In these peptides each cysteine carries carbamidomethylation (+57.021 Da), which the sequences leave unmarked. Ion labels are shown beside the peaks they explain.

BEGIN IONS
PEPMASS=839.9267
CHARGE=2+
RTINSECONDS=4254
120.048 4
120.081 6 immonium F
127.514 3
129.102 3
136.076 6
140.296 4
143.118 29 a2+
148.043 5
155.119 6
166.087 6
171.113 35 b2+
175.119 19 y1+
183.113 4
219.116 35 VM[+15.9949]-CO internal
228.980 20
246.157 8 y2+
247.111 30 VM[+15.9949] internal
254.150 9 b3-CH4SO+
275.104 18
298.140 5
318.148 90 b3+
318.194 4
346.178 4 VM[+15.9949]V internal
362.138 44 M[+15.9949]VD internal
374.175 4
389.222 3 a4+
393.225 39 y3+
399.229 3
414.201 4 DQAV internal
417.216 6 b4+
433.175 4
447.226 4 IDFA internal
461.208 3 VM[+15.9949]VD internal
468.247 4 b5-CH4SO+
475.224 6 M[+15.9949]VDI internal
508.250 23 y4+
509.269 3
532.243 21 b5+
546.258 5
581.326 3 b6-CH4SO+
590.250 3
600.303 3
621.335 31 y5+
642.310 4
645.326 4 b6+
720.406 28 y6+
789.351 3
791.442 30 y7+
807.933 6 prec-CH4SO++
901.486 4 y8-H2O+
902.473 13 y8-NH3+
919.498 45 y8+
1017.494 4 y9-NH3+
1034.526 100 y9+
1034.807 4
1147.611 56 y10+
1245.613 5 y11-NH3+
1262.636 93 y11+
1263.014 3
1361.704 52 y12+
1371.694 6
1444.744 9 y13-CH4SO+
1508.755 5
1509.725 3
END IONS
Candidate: AVM[+15.9949]VDIDQAVIDFAR
Reliability: 99%
PTMs: oxidation on M3 | Error: -0.5 ppm | Bond coverage: 13 of 14 | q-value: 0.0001 | Observed mass: 1677.839 Da | Residues the ladder does not order: A1-V2

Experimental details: Sample details: organism: Metallosphaera javensis; material: whole cells; treatment: none (host monoculture). The protease here was trypsin. Instrument and fragmentation method: Orbitrap Exploris 480, HCD.